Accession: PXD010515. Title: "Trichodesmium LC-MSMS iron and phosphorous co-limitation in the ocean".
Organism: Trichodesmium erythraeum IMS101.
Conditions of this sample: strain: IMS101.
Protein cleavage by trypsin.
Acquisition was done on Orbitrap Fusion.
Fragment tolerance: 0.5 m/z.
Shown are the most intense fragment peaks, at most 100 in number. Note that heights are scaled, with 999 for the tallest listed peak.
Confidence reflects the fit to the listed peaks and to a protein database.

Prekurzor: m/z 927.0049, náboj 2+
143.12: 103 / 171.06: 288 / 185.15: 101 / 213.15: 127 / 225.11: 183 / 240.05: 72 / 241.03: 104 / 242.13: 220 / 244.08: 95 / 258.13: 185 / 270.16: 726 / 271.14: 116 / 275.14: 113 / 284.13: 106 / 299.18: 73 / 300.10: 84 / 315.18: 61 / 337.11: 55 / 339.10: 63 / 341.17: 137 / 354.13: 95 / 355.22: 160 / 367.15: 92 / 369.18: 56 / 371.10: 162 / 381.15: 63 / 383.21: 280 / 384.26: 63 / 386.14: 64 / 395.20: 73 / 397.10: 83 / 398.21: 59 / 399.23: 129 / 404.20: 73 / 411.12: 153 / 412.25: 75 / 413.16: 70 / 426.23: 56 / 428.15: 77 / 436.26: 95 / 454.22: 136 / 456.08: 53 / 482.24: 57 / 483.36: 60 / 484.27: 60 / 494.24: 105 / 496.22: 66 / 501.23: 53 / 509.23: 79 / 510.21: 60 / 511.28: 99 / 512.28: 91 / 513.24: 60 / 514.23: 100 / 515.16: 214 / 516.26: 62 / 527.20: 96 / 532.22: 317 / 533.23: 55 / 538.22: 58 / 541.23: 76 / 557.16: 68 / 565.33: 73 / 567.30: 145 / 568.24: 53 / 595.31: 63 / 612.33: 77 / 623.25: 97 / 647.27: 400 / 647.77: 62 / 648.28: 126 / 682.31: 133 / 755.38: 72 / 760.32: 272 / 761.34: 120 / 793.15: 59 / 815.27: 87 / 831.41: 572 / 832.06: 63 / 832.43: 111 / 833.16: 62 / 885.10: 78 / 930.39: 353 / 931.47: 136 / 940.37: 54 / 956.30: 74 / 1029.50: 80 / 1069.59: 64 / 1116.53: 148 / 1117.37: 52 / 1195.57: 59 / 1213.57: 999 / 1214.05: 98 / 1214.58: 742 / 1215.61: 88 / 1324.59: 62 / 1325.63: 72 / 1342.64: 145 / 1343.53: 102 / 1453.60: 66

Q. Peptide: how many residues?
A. A total of 17 residues.

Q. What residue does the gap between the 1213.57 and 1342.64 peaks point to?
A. Between the peaks lies a gap of 129.07, matching glutamate (E), for which the residue mass is 129.04.

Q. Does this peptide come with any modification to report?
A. No reportable modification.

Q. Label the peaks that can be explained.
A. y2 (275.14), y3 (404.20), y4 (532.22), y5 (647.27), y6 (760.32), y7 (831.41), y8 (930.39), y9 (1029.50), y10 (1116.53), y11 (1213.57), y12 (1342.64), b2 (171.06), b3 (270.16), b4 (383.21), b5 (511.28), y2-17 (258.13), y3-18 (386.14), y4-18 (514.23), y11-18 (1195.57), y12-18 (1324.59), y12-17 (1325.63), y13-17 (1453.60), b5-17 (494.24), b6-17 (623.25), a2 (143.12), a3 (242.13), a4 (355.22), a5 (483.36), a6 (612.33), y4-17 or y9(2+) (515.16), b4 M+1 (384.26), y4 M+1 (533.23), y6 M+1 (761.34), y8 M+1 (931.47), y10 M+1 (1117.37), y12 M+1 (1343.53)

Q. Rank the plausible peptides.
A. GIVLQEPSVVAIDQEQK
ID confidence: firm
Next best: n/a

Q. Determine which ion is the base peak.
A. The peak at m/z 1213.57 is assigned to y11, which represents the last 11 residues (PSVVAIDQEQK), charge 1+.

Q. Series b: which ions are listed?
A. b2, b3, b4 and b5.

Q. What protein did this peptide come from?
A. Cell shape-determining protein MreB (mreB, Q116R2), residues 30 to 46.

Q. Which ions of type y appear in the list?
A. y2, y3, y4, y5, y6, y7, y8, y9, y10, y11 and y12.